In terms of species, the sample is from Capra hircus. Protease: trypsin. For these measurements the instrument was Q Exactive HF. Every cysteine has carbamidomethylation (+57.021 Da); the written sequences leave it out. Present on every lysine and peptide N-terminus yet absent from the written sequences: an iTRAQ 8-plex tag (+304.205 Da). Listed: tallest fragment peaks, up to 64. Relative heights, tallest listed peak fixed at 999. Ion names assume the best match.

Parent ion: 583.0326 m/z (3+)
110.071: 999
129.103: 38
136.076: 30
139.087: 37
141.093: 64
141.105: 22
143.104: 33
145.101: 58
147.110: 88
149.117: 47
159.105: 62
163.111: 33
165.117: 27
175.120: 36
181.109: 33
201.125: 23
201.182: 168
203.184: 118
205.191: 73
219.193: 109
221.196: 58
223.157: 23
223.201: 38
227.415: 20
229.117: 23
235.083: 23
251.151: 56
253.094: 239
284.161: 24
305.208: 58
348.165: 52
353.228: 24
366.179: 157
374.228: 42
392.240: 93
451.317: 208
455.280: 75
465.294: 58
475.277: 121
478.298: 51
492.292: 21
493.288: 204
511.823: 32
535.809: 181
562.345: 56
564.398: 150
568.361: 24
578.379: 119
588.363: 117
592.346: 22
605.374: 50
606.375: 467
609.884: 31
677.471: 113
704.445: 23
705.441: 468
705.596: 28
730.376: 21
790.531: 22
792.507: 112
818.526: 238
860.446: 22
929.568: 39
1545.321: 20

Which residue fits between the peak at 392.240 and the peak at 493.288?
The two peaks differ by 101.048; this matches threonine (T), residue mass 101.048.

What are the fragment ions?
{"imm(H)": 110.071, "internal DL": 229.117, "internal LH": 251.151, "internal HD": 253.094, "b1": 392.240, "y1": 451.317, "y5++": 465.294, "b2-H2O": 475.277, "b6++": 478.298, "b2": 493.288, "b7++": 535.809, "y2": 564.398, "a3": 578.379, "b3-H2O": 588.363, "b8++": 592.346, "b3": 606.375, "b4": 705.441, "a5": 790.531, "y4": 792.507, "b5": 818.526, "y5": 929.568}

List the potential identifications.
STLVLHDLLK, probability 99%

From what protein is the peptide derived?
BCR activator of RhoGEF and GTPase (A0A8C2RQ17), residues 490 to 499; number of other genes with the same peptide: 8.

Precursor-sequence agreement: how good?
We calculate m/z 583.0361, so the error is -6.0 ppm.

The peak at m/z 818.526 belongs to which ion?
m/z 818.526 is assigned as b5, that is, the first 5 residues (STLVL), charge 1+.